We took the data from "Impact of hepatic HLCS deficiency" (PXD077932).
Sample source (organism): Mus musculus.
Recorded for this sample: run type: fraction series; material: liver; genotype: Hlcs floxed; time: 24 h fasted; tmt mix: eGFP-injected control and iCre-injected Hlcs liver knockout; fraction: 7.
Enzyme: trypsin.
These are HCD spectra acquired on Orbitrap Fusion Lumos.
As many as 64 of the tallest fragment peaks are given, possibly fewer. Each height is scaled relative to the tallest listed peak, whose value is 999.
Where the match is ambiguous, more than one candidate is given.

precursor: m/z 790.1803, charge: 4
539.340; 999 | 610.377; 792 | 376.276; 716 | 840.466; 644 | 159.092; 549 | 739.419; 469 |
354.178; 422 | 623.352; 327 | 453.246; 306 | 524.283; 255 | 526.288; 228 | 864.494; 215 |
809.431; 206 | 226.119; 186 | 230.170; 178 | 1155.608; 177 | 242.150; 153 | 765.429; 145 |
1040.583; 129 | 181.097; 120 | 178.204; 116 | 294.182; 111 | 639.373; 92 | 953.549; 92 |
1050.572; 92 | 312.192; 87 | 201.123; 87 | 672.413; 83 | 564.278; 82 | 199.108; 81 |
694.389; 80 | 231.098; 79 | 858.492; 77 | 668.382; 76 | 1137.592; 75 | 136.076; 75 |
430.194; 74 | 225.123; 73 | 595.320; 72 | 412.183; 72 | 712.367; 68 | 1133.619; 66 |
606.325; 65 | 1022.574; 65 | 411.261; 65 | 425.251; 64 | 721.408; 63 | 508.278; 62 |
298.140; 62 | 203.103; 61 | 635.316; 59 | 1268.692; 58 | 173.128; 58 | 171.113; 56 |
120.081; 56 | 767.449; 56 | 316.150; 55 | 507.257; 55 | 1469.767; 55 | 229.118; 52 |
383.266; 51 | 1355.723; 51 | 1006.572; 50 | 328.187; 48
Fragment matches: imm. Y = 136.076; imm. W = 159.092; int(VA) = 171.113; int(SL-CO) = 173.128; int(PT-H2O) = 181.097; int(PT) = 199.108; int(SL) = 201.123; int(TE-CO) = 203.103; b2-NH3 = 225.123; int(QP) = 226.119; int(DI) = 229.118; intact tag = 230.170; int(TE) = 231.098; b2 = 242.150; int(PTL-H2O) = 294.182; int(SLD-H2O) = 298.140; int(PTL) = 312.192; int(SLD) = 316.150; int(LVD) = 328.187; int(QPQ) = 354.178; y1 = 376.276; int(PTLV) = 411.261; int(DINS) = 430.194; int(PQQV) = 453.246; int(PQQVA) = 524.283; int(PTLVD) = 526.288; y2 = 539.340; b5 = 595.320; y3 = 610.377; int(PQQVAV) = 623.352; int(PTLVDI) = 639.373; b6 = 694.389; y4-H2O = 721.408; y4 = 739.419; b7 = 765.429; y5 = 840.466; b8 = 864.494; y6 = 953.549; y7-H2O = 1022.574; y7 = 1040.583; b9 = 1050.572; y8-H2O = 1137.592; y8 = 1155.608; y9 = 1268.692; y10 = 1355.723; y11 = 1469.767
Assignment: IQPQQVAVWPTLVDINSLDSLTEAYK[+229.1629] 0.99
Modified residues: a TMT 6/10/11-plex tag on K26; Formula: C141[13C]4H230N33[15N]O44; Theoretical neutral mass: 3156.6910 Da; Share of listed intensity explained: 87%